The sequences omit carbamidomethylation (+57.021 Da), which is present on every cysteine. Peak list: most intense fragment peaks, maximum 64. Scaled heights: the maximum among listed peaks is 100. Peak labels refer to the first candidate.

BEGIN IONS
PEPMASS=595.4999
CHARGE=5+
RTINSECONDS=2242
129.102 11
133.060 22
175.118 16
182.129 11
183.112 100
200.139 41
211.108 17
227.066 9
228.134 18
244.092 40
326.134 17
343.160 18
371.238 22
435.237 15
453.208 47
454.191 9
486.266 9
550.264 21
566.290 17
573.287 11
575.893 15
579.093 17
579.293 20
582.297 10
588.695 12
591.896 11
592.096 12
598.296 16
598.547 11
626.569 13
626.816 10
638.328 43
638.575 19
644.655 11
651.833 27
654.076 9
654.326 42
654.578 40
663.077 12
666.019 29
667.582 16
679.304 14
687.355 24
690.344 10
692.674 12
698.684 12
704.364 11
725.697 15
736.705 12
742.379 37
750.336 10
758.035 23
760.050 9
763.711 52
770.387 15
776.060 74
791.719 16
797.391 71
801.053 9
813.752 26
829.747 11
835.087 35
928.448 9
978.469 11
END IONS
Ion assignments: 175.118 -> y1+ +R; 435.237 -> y3+ +IM(+15.99); 550.264 -> y4+ +D; 679.304 -> y5+ +E; 750.336 -> y6+ +A; 644.655 -> y16+++; 687.355 -> y17+++ +K; 725.697 -> y18+++ +D; 763.711 -> y19+++ +N; 797.391 -> y20+++ +T; 835.087 -> y21+++ +L; 228.134 -> b2+ +QV; 343.160 -> b3+ +D; 371.238 -> y3-CH4SO+; 486.266 -> y4-CH4SO+; 211.108 -> b2-NH3+; 326.134 -> b3-NH3+; 453.208 -> b4-H2O+; 454.191 -> b4-NH3+; 566.290 -> b5-H2O+; 626.816 -> b11-NH3++; 200.139 -> a2+; 591.896 -> precursor-H2O^5; 592.096 -> precursor-NH3^5
Top candidate: QVDQLTNDKARVEVERDNLAEDIM(+15.99)R, probability 99%
Modifications: oxidation on M24 | Chemical formula: C121H205N39O46S | Mass error: +0.3 ppm | Explained intensity: 39% | Bonds covered: 13 of 24 | Source protein: Vimentin (VIM, P08670) | Position in protein: 160-184 | Species: Homo sapiens | Neutral mass: 2972.463 Da | Stretches of unproven order: Q1-V2, A10-L19, I23-M24

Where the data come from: The sample was taken from Homo sapiens. Sample conditions: clinical group: histologically normal; time: fetal; material: testis; extract: basic reversed-phase peptide fractionation; method: basic reversed-phase fractionation, LTQ Orbitrap Elite; fraction: 26. Digest: trypsin. Fragmentation was done with HCD.